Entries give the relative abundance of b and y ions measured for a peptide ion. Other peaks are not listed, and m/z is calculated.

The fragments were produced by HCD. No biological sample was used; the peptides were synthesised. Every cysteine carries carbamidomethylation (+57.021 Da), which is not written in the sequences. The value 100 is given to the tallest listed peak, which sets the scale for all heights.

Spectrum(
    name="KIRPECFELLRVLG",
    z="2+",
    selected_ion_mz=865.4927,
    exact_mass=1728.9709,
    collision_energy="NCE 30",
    peakList=[(189.123, 8.1, "y2"), (242.186, 10.4, "b2"), (398.287, 93.2, "b3"), (530.766, 22.1, "b8^2"), (557.377, 7.4, "y5"), (587.308, 29.7, "b9^2"), (624.383, 35.0, "b5"), (643.850, 23.0, "b10^2"), (670.461, 45.0, "y6"), (721.900, 100.0, "b11^2"), (744.903, 39.3, "y12^2"), (771.435, 31.2, "b12^2"), (801.445, 53.9, "y13^2"), (827.977, 59.9, "b13^2"), (1060.524, 35.3, "b8"), (1106.603, 32.4, "y9"), (1286.693, 13.8, "b10"), (1332.698, 73.9, "y11")]
)

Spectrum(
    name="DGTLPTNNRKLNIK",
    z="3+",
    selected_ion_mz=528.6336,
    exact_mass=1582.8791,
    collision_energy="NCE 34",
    peakList=[(147.113, 8.6, "y1"), (173.056, 6.5, "b2"), (244.166, 0.4, "y4^2"), (260.197, 4.0, "y2"), (274.103, 28.1, "b3"), (374.240, 3.2, "y3"), (387.187, 0.6, "b4"), (443.285, 0.5, "y7^2"), (487.324, 1.1, "y4"), (500.307, 2.2, "y8^2"), (550.830, 6.4, "y9^2"), (599.357, 100.0, "y10^2"), (615.419, 0.5, "y5"), (655.899, 13.9, "y11^2"), (706.423, 2.6, "y12^2"), (734.933, 0.5, "y13^2"), (771.520, 0.2, "y6"), (885.563, 0.3, "y7"), (999.606, 0.8, "y8"), (1100.653, 0.6, "y9"), (1197.706, 0.2, "y10")]
)

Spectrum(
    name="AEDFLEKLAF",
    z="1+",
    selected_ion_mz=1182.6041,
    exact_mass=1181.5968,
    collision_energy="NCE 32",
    peakList=[(166.086, 3.0, "y1"), (201.087, 19.6, "b2"), (316.114, 100.0, "b3"), (463.182, 51.1, "b4"), (478.302, 30.5, "y4"), (576.266, 47.0, "b5"), (607.345, 7.4, "y5"), (705.309, 30.6, "b6"), (720.429, 4.0, "y6"), (833.404, 9.5, "b7"), (946.488, 69.2, "b8"), (1017.525, 22.8, "b9")]
)